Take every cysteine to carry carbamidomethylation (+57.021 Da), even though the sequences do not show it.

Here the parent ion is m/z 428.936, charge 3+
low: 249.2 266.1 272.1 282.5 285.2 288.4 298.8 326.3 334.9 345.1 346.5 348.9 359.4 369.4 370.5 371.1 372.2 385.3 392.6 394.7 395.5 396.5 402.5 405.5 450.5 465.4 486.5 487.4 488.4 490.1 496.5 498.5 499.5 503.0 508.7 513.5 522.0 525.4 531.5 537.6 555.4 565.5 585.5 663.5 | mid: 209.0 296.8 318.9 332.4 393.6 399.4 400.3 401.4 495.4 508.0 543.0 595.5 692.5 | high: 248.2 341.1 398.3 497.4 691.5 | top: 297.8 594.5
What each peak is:
248.2: b4²⁺
272.1: y2
285.2: b2
296.8: b5²⁺ or y8³⁺
297.8: y5²⁺
398.3: b3
399.4: b3 isotope
400.3: y3
495.4: b4
496.5: b4 isotope
497.4: y4
498.5: y4 isotope
594.5: y5
595.5: y5 isotope
691.5: b6
692.5: b6 isotope
Match: RQLPPVPPKPR [99%]
Calculated mass: 1283.7826 Da
Explained intensity: 61%
Neutral mass: 1283.786 Da
Residues the ladder does not order: R1-Q2, P5-V6, P10-R11

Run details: The study covers Mus musculus and Rattus norvegicus. Multi-epitope affinity purifications with many antibodies against synaptic proteins, using solubilized mouse brain membranes, were analysed by label-free MS to map trans-synaptic protein networks; IgG and target-knockout APs serve as negative controls. Knockdown of the tetraspanin T178B in cultured neurons tested its role in the Neurexin-T178-PTPR core module. Recorded for this sample: material: brain membrane fraction; treatment: affinity purification with anti-CAC1E; method: Orbitrap Elite, CID top10. Proteins were subjected to digestion with trypsin. Fragmentation used: CID. MS2 resolution: low (0.5 m/z tolerance).